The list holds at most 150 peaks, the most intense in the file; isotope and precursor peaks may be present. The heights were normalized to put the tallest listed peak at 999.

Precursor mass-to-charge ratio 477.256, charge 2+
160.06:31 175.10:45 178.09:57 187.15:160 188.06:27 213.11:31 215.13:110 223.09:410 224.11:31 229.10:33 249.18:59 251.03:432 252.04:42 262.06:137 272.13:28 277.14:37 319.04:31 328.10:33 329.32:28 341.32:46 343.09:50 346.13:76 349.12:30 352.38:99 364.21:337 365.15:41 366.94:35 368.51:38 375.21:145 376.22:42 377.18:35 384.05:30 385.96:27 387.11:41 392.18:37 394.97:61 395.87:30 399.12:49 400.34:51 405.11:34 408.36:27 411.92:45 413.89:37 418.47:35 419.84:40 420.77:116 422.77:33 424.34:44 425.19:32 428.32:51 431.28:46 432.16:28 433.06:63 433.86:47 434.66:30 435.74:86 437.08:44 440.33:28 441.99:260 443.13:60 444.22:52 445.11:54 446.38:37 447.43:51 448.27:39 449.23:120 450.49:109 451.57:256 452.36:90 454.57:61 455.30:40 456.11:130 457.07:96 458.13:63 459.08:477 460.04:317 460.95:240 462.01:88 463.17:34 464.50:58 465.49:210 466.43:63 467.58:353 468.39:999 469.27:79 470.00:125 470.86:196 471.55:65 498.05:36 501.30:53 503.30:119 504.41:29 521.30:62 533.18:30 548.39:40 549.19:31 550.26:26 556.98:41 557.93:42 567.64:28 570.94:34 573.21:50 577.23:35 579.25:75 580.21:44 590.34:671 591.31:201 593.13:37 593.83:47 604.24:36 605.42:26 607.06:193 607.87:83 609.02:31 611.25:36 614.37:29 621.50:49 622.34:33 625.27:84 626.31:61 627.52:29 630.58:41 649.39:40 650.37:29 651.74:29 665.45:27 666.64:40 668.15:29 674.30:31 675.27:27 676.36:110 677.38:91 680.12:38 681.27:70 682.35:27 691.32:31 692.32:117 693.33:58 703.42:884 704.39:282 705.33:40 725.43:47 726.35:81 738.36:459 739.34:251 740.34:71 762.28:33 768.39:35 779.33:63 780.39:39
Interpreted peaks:
175.10,y1
262.06,y2
375.21,y3
503.30,y4
590.34,y5
703.42,y6
352.38,y6++
251.03,b2
364.21,b3
579.25,b5
692.32,b6
223.09,a2
468.39,p-H2O++
365.15,b3 isotope
376.22,y3 isotope
504.41,y4 isotope
591.31,y5 isotope
693.33,b6 isotope
704.39,y6 isotope
Possible sequences:
#1 SYLSQISR - almost certain
PTMs: none
Explained intensity: 36%
Cleavages seen: 6 of 7
Residues the ladder does not order: S1-Y2

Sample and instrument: The digestion used trypsin. MS/MS fragmentation: CID. Fragment masses are of low resolution, good to about 0.5 m/z.